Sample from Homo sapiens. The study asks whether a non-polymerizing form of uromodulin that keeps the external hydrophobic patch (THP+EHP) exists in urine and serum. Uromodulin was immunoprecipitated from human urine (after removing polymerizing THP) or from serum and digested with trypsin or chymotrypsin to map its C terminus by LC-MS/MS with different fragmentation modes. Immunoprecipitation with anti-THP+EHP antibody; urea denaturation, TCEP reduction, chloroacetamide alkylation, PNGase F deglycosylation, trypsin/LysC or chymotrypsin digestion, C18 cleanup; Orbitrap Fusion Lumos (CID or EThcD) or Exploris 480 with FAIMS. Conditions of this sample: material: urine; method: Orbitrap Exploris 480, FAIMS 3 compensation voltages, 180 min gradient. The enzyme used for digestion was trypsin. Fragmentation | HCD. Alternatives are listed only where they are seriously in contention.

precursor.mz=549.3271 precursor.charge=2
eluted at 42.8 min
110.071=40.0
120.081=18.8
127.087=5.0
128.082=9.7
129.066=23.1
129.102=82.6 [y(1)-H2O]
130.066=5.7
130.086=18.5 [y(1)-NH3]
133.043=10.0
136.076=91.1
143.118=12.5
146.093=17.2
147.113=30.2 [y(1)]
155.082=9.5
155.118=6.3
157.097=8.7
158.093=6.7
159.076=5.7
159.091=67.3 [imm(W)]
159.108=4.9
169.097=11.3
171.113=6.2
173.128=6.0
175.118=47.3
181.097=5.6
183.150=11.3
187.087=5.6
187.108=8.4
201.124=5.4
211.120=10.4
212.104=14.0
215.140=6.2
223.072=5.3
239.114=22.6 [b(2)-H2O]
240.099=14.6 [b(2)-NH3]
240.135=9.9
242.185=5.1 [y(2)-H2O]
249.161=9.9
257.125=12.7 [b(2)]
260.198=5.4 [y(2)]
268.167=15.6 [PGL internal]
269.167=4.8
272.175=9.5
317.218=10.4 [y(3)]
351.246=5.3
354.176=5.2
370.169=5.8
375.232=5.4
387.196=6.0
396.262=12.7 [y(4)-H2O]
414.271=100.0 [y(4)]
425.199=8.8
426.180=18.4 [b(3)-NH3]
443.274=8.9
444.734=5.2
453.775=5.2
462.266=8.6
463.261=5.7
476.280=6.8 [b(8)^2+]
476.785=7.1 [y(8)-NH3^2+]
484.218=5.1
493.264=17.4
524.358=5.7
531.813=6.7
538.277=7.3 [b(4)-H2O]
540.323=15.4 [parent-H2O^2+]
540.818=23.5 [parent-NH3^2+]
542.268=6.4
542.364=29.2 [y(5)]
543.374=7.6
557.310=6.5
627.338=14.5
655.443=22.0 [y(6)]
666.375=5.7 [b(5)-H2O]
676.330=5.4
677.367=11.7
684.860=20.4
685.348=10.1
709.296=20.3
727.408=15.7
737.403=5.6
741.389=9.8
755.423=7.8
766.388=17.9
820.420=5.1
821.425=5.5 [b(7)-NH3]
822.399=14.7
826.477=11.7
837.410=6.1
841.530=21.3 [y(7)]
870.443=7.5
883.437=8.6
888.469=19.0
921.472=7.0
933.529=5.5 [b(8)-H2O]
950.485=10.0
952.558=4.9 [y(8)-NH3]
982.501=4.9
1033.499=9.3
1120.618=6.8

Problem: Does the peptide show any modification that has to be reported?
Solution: No, none.

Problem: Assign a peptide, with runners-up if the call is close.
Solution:
  QQWLKPGLK, almost certain

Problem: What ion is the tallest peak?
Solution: m/z 414.271 is labelled y(4), which refers to the last 4 residues (PGLK), charge 1+.